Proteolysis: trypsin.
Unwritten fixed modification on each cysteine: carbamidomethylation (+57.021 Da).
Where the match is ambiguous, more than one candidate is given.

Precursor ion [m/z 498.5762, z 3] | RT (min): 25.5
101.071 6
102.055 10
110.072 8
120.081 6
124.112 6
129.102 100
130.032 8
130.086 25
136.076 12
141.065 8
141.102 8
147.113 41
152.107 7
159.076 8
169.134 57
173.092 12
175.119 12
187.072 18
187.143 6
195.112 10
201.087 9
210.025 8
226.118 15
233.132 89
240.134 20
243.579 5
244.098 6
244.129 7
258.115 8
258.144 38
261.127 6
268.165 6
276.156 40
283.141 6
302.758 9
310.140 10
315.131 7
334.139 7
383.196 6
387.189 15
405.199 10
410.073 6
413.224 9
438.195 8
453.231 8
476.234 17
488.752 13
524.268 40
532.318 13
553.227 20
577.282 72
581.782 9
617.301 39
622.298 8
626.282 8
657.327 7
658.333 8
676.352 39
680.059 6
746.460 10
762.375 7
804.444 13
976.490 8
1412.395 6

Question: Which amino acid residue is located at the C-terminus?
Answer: Lysine (K).

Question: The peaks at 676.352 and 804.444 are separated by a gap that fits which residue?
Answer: Measured gap 128.092 versus residue mass 128.095: a match to lysine (K).

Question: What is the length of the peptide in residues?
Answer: The peptide has 14 residues.

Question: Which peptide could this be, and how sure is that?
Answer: M[+15.9949]IADAGDKVTAEEK
Posterior probability: 99%

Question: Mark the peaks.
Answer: imm(E) at 102.055, y1-H2O+ at 129.102, y1-NH3+ at 130.086, y1+ at 147.113, internal-AD-CO at 159.076, internal-TA at 173.092, internal-AD at 187.072, internal-AE at 201.087, a2+ at 233.132, internal-DK at 244.129, y2-H2O+ at 258.144, b2+ at 261.127, b3-CH4SO+ at 268.165, y2+ at 276.156, internal-ADAG at 315.131, y3-H2O+ at 387.189, y3+ at 405.199, y4+ at 476.234, y9++ at 488.752, y10++ at 524.268, y5+ at 577.282, y11++ at 581.782, y12++ at 617.301, b7-CH4SO+ at 626.282, y6-H2O+ at 658.333, y6+ at 676.352, y7+ at 804.444, y9+ at 976.490

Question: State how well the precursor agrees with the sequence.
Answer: The error is -0.8 ppm, given a calculated m/z of 498.5766.

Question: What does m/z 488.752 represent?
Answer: Peak m/z 488.752 -> y9++: the last 9 residues (GDKVTAEEK), charge 2+.

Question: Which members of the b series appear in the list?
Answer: b2.